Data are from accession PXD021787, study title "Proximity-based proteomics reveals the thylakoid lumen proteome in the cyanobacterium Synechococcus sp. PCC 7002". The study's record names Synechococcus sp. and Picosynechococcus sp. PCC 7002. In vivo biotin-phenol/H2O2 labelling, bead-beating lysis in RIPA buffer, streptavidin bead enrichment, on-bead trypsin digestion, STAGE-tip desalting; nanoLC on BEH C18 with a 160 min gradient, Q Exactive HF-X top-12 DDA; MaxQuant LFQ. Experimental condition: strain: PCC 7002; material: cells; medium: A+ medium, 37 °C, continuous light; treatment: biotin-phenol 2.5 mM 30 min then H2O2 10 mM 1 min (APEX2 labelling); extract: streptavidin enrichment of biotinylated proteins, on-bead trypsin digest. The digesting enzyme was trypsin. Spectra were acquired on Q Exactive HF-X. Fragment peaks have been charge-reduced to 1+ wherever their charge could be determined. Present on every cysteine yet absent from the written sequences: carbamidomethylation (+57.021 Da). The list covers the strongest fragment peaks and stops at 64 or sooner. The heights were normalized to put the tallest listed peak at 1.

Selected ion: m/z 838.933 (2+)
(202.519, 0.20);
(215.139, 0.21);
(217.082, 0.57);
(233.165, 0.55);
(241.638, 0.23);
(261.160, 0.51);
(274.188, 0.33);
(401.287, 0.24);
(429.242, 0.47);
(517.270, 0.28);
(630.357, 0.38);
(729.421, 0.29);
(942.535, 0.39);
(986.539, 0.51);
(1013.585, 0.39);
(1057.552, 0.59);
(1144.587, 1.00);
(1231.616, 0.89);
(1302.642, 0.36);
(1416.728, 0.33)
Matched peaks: [(1144.587, "y10"), (1231.616, "y11"), (1057.552, "y9"), (233.165, "a2"), (986.539, "y8"), (261.160, "b2"), (630.357, "y5"), (1302.642, "y12"), (1416.728, "y13"), (274.188, "y2"), (729.421, "y6"), (517.270, "y4")]
Candidate: LFNASSAQEVLNEVR, firm
Modified residues: none
Molecular formula: C72H117N21O25
Theoretical neutral mass: 1675.8529 Da
Explained intensity: 69%
Bond coverage: 10 of 14
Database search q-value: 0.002
Protein match: Ribulose bisphosphate carboxylase small subunit (cbbS, Q44178)
Specificity: one end was not made by the enzyme